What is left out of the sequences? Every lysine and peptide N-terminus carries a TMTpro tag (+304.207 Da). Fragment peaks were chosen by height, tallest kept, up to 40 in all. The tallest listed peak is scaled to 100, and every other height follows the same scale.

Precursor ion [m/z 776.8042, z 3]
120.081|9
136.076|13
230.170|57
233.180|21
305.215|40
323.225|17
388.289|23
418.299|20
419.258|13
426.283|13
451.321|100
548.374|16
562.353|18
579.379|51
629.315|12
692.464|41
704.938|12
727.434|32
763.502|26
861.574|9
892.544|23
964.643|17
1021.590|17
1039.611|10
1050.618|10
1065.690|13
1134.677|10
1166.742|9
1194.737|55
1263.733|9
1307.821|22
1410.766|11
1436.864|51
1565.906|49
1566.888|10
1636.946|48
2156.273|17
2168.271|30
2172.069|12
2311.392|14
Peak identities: 451.32 y1 | 579.38 y2 | 692.46 y3 | 763.50 y4 | 892.54 y5 | 1021.59 y6 | 1134.68 y7 | 419.26 b1 | 426.28 b2^2 | 964.64 b3 | 1065.69 b4 | 1194.74 b5 | 1307.82 b6 | 1436.86 b7 | 1565.91 b8 | 1636.95 b9 | 562.35 y2-NH3 | 1166.74 a5 | 305.22 intact tag
Candidates, best first:
* NKLTELEEALQK: firm
Elemental formula: C85[13C]21H181N19[15N]6O31
Calculated mass: 2327.3882 Da
Precursor error: +1.1 ppm
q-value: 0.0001
From protein: Keratin, type II cytoskeletal 5 (Krt5, Q922U2)
Position in protein: 424-435
Observed mass: 2327.391 Da

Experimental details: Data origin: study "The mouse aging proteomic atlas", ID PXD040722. The sample is from Mus musculus. Sample conditions: strain: C57BL/6J; genotype: wild type; mixed in run: ages 6, 15, 24 and 30 months. Digestion: trypsin. Data were collected on Orbitrap Fusion Lumos.